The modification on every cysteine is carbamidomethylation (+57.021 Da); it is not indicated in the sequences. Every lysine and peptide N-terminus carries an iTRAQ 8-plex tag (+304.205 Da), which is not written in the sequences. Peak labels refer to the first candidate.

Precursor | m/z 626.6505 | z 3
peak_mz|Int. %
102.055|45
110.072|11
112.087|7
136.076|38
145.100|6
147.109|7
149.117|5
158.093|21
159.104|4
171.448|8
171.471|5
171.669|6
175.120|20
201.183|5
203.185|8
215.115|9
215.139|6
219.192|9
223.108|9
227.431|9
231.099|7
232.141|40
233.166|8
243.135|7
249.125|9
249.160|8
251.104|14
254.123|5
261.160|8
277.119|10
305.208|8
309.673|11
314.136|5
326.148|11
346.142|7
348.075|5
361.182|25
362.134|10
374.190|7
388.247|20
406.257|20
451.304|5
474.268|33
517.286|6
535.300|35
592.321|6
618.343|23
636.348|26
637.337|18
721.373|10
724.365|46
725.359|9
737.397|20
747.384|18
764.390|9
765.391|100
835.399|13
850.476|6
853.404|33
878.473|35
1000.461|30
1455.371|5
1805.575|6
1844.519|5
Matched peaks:
175.120: y1 +R
232.141: y2 +G
361.182: y3 +E
474.268: y4 +I
637.337: y5 +Y
724.365: y6 +S
853.404: y7 +E
1000.461: y8 +F
406.257: b1 +T
535.300: b2 +E
636.348: b3 +T
765.391: b4 +E
878.473: b5 +L
158.093: y1-NH3
215.115: y2-NH3
835.399: y7-H2O
517.286: b2-H2O
618.343: b3-H2O
747.384: b4-H2O
737.397: a4
850.476: a5
215.139: EL-CO internal
223.108: SY-CO internal
231.099: ET internal
233.166: LF-CO internal
243.135: EL internal
249.125: FE-CO internal
251.104: SY internal
261.160: LF internal
277.119: FE internal
102.055: imm(E)
112.087: imm(R-NH3)
136.076: imm(Y)
First choice: TETELFESYIEGR (confidence 99%)
Modified residues: only the fixed ones | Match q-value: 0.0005 | From protein: Prothrombin (F2, A0A452FX21) | Protein positions: 352-364

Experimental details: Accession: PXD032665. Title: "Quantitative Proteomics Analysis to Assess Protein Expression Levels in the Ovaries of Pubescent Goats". The sample was obtained from Capra hircus. The sample: strain: Anhui white goat; material: ovary; itraq mix: prepubertal and pubertal ovaries. Enzymatic digestion was performed using trypsin. The experiment used Q Exactive HF as its mass spectrometer.